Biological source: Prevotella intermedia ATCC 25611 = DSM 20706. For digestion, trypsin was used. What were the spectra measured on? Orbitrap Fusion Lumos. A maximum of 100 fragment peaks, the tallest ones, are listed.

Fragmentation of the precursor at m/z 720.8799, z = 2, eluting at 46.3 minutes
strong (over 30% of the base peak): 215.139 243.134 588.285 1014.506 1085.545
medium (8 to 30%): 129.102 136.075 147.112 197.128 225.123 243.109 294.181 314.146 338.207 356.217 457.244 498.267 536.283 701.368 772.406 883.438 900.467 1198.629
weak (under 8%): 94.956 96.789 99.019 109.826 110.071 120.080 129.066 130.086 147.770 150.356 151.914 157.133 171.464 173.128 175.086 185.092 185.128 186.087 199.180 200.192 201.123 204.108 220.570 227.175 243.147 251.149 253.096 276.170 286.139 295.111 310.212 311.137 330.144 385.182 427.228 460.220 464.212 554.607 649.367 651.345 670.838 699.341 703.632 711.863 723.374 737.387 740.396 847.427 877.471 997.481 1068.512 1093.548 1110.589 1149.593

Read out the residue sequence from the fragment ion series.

Precursor m/z = 720.8799, charge = 2+, neutral mass = 1439.745 Da.

Starting from water plus a proton (19.018), the y series reads from the C-terminus:
y1 147.112: +128.094 = K
y2 294.181: +147.069 = F
y3 457.244: +163.063 = Y
y4 588.285: +131.041 = M
y5 701.368: +113.083 = L/I
y6 772.406: +71.038 = A
y7 900.467: +128.061 = Q
y8 1014.506: +114.039 = N
y9 1085.545: +71.039 = A
y10 1198.629: +113.084 = L/I
MH+ minus the last y ion: 242.12 = maybe E + L/I, or K + N; order not shown

b-ion series, N-terminus onward, starting at 1.007 (a proton):
b2 243.134: +242.127 = maybe E + L/I, or K + N; order not shown
b3 356.217: +113.083 = L/I
b 740.396: +384.179 = an unread stretch

The steps fix <gap 242.127>LANQALMYFK, where a mass stands for residues that they leave open. Leu and Ile weigh the same, so both are written L.

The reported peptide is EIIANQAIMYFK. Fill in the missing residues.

EI accounts for the 242.127 gap (calc. 242.127).
The whole peptide comes to 1439.748 Da, against 1439.745 measured.

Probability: 0.99
Peak labels: 120.080 = immonium F, 129.102 = y1-18, 130.086 = y1-17, 136.075 = immonium Y, 147.112 = y1, 157.133 = internal IA-28, 185.128 = internal IA, 186.087 = internal AN, 199.180 = internal II-28, 215.139 = a2, 225.123 = b2-18, 227.175 = internal II, 243.109 = internal NQ, 243.134 = b2, 276.170 = y2-18, 294.181 = y2, 295.111 = internal MY, 311.137 = internal YF, 314.146 = internal ANQ, 338.207 = b3-18, 356.217 = b3, 385.182 = internal ANQA, 427.228 = internal IANQ, 457.244 = y3, 588.285 = y4, 651.345 = b6-18, 701.368 = y5, 723.374 = b7-17, 740.396 = b7, 772.406 = y6, 883.438 = y7-17, 900.467 = y7, 997.481 = y8-17, 1014.506 = y8, 1068.512 = y9-17, 1085.545 = y9, 1198.629 = y10